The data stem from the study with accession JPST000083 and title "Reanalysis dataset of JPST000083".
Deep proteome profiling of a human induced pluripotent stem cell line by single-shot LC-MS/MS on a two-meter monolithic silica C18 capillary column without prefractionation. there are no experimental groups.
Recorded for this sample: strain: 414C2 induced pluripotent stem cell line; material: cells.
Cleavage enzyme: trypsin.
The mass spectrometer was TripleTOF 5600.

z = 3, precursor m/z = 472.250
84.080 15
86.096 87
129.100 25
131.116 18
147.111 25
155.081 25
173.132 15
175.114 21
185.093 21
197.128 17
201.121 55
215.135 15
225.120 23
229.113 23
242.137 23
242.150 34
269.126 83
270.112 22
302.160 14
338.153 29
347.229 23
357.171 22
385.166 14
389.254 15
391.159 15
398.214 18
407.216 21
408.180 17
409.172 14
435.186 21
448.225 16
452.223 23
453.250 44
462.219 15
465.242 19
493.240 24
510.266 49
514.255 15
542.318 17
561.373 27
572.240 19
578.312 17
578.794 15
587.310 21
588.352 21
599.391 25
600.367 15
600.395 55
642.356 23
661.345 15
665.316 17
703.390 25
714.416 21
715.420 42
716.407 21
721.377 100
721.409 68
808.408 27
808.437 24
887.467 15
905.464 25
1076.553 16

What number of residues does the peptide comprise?
A total of 13 residues.

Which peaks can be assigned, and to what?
[(147.111, "y(1) +K"), (347.229, "y(3) +SL"), (808.437, "y(7)"), (905.464, "y(8) +P"), (453.250, "y(8)²⁺"), (1076.553, "y(10) +GN"), (587.310, "y(11)²⁺ +P"), (242.150, "b(2) +IQ"), (510.266, "b(5) +PGN"), (703.390, "y(6)-H2O"), (887.467, "y(8)-H2O"), (578.794, "y(11)-NH3²⁺"), (225.120, "b(2)-NH3"), (493.240, "b(5)-NH3"), (269.126, "int(PGN)"), (84.080, "imm K-NH3"), (86.096, "imm L/I")]

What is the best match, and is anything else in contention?
IQPGNPSC[Carbamidomethyl]TLSLK
Confidence: almost certain, 99%

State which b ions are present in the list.
b2 and b5.

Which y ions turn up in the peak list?
y1, y3, y7, y8, y10 and y11.